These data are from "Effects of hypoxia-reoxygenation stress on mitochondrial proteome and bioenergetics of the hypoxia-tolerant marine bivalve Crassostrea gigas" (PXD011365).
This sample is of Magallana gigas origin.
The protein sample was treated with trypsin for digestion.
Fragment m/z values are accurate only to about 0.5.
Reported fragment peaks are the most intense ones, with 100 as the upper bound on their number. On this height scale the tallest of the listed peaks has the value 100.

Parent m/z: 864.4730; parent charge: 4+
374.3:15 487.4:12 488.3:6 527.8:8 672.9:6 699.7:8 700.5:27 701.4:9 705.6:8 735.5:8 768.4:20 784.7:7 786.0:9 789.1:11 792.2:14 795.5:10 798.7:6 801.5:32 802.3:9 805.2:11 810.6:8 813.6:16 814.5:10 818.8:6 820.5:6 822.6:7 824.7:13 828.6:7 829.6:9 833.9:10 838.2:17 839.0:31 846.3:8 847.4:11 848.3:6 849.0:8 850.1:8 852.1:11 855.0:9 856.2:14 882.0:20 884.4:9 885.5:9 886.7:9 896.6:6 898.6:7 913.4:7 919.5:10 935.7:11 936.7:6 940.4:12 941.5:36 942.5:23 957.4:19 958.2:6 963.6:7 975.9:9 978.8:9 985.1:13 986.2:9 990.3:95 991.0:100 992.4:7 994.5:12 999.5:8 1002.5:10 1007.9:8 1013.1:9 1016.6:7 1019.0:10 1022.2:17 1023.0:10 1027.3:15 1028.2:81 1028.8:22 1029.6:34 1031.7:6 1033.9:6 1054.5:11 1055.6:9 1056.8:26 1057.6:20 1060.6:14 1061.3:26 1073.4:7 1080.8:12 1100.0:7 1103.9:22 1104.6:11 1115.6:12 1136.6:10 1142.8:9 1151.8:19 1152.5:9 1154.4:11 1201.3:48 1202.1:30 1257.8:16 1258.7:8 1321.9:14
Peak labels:
| m/z | ion |
|---|---|
| 374.3 | y3 +VQK |
| 487.4 | y4 +L |
| 813.6 | y7 +INV |
| 941.5 | y9 +GA |
| 699.7 | y13²⁺ |
| 820.5 | y15²⁺ +LE |
| 994.5 | y18²⁺ +PIH |
| 1029.6 | b20²⁺ |
| 1151.8 | b22²⁺ +PF |
| 1201.3 | b23²⁺ +V |
| 801.5 | b23³⁺ |
| 1257.8 | b24²⁺ +I |
| 839.0 | b24³⁺ |
| 1321.9 | b26²⁺ +GA |
| 990.3 | b29³⁺ +INV |
| 1028.2 | b30³⁺ +L |
| 700.5 | y6 or b7 |
| 919.5 | y26³⁺ or b27³⁺ |
| 814.5 | y7 isotope |
| 942.5 | y9 isotope |
Suggested sequence: SAEPISDRPASVNSGPIHLEPFVIGAINVLVQK, 0.99
PTMs: none
Precursor error: +0.3 ppm
Explained intensity: 36%
Stretches of unproven order: S1-G15, P16-H18, L19-E20, P21-F22, G25-A26, I27-V29, V31-K33